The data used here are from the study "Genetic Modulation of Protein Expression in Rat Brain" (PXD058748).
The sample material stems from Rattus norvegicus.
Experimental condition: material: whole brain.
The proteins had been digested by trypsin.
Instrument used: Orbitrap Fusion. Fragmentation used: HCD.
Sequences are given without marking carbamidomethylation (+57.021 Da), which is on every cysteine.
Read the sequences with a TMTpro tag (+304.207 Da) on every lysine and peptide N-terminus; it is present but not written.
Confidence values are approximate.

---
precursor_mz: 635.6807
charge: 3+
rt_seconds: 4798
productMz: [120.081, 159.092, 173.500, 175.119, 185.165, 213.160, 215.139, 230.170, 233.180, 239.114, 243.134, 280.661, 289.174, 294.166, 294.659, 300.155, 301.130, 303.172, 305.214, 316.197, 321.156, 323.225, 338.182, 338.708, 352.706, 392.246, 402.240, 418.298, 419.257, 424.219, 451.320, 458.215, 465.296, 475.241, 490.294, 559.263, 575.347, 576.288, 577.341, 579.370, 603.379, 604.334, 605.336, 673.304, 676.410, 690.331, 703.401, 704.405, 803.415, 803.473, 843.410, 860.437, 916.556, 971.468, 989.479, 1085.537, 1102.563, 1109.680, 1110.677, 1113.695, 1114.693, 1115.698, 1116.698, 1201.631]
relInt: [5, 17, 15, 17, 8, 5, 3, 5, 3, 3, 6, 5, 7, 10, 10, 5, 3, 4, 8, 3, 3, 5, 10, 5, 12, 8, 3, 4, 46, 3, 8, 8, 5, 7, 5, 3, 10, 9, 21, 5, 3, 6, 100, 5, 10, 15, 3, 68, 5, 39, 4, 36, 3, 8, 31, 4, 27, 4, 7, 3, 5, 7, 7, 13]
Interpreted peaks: immonium W 159.092; y_1 175.119; int VL-CO 185.165; int VL 213.160; int LE-CO 215.139; int TH 239.114; int LE 243.134; int LEG 300.155; int HY 301.130; cleaved tag 305.214; y_2-NH3 321.156; y_2 338.182; b_1 419.257; y_3-NH3 458.215; y_3 475.241; y_4-NH3 559.263; y_4 576.288; a_2 577.341; b_2 605.336; y_5-NH3 673.304; a_3 676.410; y_5 690.331; b_3 704.405; y_6 803.415; b_4 803.473; y_7-NH3 843.410; y_7 860.437; b_5 916.556; y_8-H2O 971.468; y_8 989.479; y_9-NH3 1085.537; y_9 1102.563; y_10 1201.631
Matches:
  NWVVLEGLNTHYR, firm
Precursor mass error: -1.4 ppm | Intensity explained: 75% | Residues the ladder does not order: none